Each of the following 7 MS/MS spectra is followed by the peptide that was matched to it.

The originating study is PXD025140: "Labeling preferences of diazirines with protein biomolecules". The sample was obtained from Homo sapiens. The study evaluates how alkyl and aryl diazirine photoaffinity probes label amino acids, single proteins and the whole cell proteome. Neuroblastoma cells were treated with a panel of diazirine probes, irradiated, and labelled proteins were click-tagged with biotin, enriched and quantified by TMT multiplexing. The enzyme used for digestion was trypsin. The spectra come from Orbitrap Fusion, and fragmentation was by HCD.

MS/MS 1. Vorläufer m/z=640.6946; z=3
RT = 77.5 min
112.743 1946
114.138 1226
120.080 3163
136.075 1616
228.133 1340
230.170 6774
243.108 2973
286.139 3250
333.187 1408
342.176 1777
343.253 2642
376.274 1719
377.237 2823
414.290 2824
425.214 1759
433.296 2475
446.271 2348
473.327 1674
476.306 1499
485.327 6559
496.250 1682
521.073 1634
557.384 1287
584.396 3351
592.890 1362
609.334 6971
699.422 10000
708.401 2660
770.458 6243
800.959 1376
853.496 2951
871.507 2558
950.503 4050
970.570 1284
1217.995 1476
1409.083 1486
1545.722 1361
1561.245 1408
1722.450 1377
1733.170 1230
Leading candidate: (tmt)-LAAVDATVNQVLASRY [high, 99%]
Mass error: -3.1 ppm | Backbone bonds with an ion: 12 of 15 | Measured neutral mass: 1919.062 Da | Cleavage: one end was not made by the enzyme | Residues the ladder does not order: N9-Q10, S14-Y16
What each peak is: 136.075 imm(Y), 228.133 int QV, 230.170 cleaved tag, 243.108 int NQ, 286.139 int AVD, 342.176 int VNQ, 343.253 b1+, 414.290 b2+, 425.214 y3+, 485.327 b3+, 496.250 y4+, 584.396 b4+, 609.334 y5+, 699.422 b5+, 708.401 y6+, 770.458 b6+, 853.496 b7-H2O+, 871.507 b7+, 950.503 y8+, 970.570 b8+

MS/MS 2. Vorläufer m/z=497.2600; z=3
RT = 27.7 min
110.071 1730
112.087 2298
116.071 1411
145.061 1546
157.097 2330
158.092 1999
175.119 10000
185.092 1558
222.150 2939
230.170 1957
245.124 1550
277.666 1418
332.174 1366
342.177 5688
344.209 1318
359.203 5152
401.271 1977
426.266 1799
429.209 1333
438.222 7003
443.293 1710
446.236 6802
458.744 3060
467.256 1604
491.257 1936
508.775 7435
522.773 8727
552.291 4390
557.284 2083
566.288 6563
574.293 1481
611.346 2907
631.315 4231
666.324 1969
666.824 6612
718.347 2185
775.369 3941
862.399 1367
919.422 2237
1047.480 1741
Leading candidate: (tmt)-GRQGSGSGQSPSR [high, 99%]
Mass error: -1.0 ppm | Backbone bonds with an ion: 10 of 12 | Measured neutral mass: 1488.758 Da | Cleavage: one end was not made by the enzyme | Residues the ladder does not order: G1-R2, P11-S12
What each peak is: 112.087 imm(R-NH3), 145.061 int GS, 157.097 int SP-CO, 158.092 y1-NH3+, 175.119 y1+, 185.092 int SP, 222.150 b2++, 230.170 cleaved tag, 245.124 y2-NH3+, 277.666 b3-NH3++, 342.177 y3-NH3+, 359.203 y3+, 426.266 b2-NH3+, 429.209 y4-NH3+, 443.293 b2+, 446.236 y4+, 458.744 b8++, 491.257 precursor-H2O+++, 522.773 b9++, 566.288 b10++, 574.293 y5+, 611.346 b4-NH3+, 631.315 y6+, 718.347 y7+, 775.369 y8+, 862.399 y9+, 919.422 y10+, 1047.480 y11+

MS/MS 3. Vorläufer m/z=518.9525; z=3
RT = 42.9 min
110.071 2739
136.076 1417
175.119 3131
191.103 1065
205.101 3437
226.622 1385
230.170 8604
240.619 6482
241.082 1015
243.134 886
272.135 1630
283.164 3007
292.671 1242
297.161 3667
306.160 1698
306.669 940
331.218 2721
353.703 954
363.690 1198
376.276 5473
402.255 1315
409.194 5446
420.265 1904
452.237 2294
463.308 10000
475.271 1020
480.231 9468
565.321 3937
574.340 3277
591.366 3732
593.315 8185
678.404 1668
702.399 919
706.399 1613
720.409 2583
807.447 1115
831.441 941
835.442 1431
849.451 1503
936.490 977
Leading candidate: RDHALLEEQSK(tmt) [high, 99%]
Mass error: -0.5 ppm | Backbone bonds with an ion: 9 of 10 | Measured neutral mass: 1553.836 Da | Residues the ladder does not order: R1-D2
What each peak is: 110.071 imm(H), 205.101 b3++, 230.170 cleaved tag, 240.619 b4++, 243.134 int LE, 272.135 b2+, 297.161 b5++, 353.703 b6++, 376.276 y1+, 409.194 b3+, 452.237 a4+, 463.308 y2+, 480.231 b4+, 565.321 y8-NH3++, 574.340 y3-NH3+, 591.366 y3+, 593.315 b5+, 678.404 a6+, 702.399 y4-H2O+, 706.399 b6+, 720.409 y4+, 807.447 a7+, 831.441 y5-H2O+, 835.442 b7+, 849.451 y5+

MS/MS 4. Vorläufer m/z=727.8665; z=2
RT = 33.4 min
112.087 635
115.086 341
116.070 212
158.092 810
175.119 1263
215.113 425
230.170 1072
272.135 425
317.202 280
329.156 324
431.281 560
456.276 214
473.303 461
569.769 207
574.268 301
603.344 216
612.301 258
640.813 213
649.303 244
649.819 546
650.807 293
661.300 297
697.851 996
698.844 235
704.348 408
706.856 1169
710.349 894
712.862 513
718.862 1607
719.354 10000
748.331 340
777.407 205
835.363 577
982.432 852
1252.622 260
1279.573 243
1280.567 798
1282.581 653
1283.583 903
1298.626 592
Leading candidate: (tmt)-SRFSSSGGGGGGGR [high, 99%]
Mass error: -2.8 ppm | Backbone bonds with an ion: 8 of 13 | Measured neutral mass: 1453.718 Da | Cleavage: one end was not made by the enzyme | Residues the ladder does not order: none
What each peak is: 112.087 imm(R-NH3), 158.092 y1-NH3+, 175.119 y1+, 215.113 y2-NH3+, 230.170 cleaved tag, 272.135 y3-NH3+, 317.202 b1+, 329.156 y4-NH3+, 456.276 b2-NH3+, 473.303 b2+, 569.769 y13++, 574.268 y8+, 603.344 b3-NH3+, 612.301 b12++, 640.813 b13++, 661.300 y9+, 718.862 precursor-H2O++, 719.354 precursor-NH3++, 748.331 y10+, 777.407 b5-NH3+, 835.363 y11+, 982.432 y12+

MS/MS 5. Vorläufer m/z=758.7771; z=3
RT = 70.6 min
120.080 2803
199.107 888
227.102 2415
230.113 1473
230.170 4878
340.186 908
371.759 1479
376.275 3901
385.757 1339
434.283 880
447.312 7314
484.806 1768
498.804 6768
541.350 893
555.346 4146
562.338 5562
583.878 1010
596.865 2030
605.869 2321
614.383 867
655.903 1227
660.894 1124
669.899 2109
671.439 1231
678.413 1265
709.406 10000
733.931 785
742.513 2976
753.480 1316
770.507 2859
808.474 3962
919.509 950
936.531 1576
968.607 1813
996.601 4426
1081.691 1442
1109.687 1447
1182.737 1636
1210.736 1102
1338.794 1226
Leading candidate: (tmt)-RALTVPELTQQVFDAK(tmt) [high, 99%]
Mass error: -2.4 ppm | Backbone bonds with an ion: 12 of 15 | Measured neutral mass: 2273.309 Da | Cleavage: one end was not made by the enzyme | Residues the ladder does not order: R1-T4
What each peak is: 120.080 imm(F), 199.107 int PE-CO, 227.102 int PE, 230.113 int TQ, 230.170 cleaved tag, 340.186 int PEL, 376.275 y1+, 385.757 b5++, 434.283 b6++, 447.312 y2+, 498.804 b7++, 555.346 b8++, 562.338 y3+, 596.865 b9-H2O++, 605.869 b9++, 660.894 b10-H2O++, 669.899 b10++, 671.439 b4+, 709.406 y4+, 733.931 b11++, 742.513 a5+, 753.480 b5-NH3+, 770.507 b5+, 808.474 y5+, 919.509 y6-NH3+, 936.531 y6+, 968.607 a7+, 996.601 b7+, 1081.691 a8+, 1109.687 b8+, 1182.737 a9+, 1210.736 b9+, 1338.794 b10+

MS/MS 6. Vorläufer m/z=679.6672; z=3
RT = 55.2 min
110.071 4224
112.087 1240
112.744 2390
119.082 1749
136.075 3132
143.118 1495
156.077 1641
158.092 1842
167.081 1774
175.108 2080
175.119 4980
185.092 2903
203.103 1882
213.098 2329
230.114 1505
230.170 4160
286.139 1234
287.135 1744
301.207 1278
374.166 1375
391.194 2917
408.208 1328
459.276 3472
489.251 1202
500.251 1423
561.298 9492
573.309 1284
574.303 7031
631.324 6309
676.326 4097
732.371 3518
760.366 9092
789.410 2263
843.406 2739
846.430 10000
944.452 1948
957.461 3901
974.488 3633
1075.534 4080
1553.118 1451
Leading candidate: (tmt)-AGTDGETTTQGLDGLSER [high, 99%]
Mass error: -3.1 ppm | Backbone bonds with an ion: 13 of 17 | Measured neutral mass: 2035.980 Da | Cleavage: one end was not made by the enzyme | Residues the ladder does not order: G2-T3, G14-L15, S16-E17
What each peak is: 112.087 imm(R-NH3), 158.092 y1-NH3+, 175.108 int TT-CO, 175.119 y1+, 185.092 int TT-H2O, 203.103 int TT, 230.114 int TQ, 230.170 cleaved tag, 286.139 int GLD, 287.135 y2-NH3+, 301.207 b1+, 374.166 y3-NH3+, 391.194 y3+, 459.276 b3+, 561.298 y5+, 574.303 b4+, 631.324 b5+, 676.326 y6+, 732.371 a6+, 760.366 b6+, 789.410 y7+, 843.406 b7-H2O+, 846.430 y8+, 944.452 b8-H2O+, 957.461 y9-NH3+, 974.488 y9+, 1075.534 y10+

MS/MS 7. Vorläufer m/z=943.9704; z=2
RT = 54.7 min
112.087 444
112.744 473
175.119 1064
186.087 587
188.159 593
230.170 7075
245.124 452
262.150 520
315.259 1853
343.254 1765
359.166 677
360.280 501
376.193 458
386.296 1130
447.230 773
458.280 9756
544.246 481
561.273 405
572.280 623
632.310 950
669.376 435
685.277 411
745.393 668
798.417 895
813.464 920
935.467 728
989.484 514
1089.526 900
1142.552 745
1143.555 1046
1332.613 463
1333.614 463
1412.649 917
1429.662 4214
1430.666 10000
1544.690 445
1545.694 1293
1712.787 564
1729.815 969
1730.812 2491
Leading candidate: (tmt)-LDPNETNEIANANSR [high, 99%]
Mass error: -3.7 ppm | Backbone bonds with an ion: 12 of 14 | Measured neutral mass: 1885.926 Da | Cleavage: one end was not made by the enzyme | Residues the ladder does not order: T6-E8
What each peak is: 112.087 imm(R-NH3), 175.119 y1+, 186.087 int AN, 230.170 cleaved tag, 245.124 y2-NH3+, 262.150 y2+, 315.259 a1+, 343.254 b1+, 359.166 y3-NH3+, 376.193 y3+, 447.230 y4+, 458.280 b2+, 544.246 y5-NH3+, 561.273 y5+, 632.310 y6+, 669.376 b4+, 685.277 int PNETNE, 745.393 y7+, 798.417 b5+, 935.467 precursor-NH3++, 1089.526 y10+, 1142.552 b8+, 1143.555 b8+ M+1, 1332.613 y12+, 1333.614 y12+ M+1, 1412.649 y13-NH3+, 1429.662 y13+, 1544.690 y14+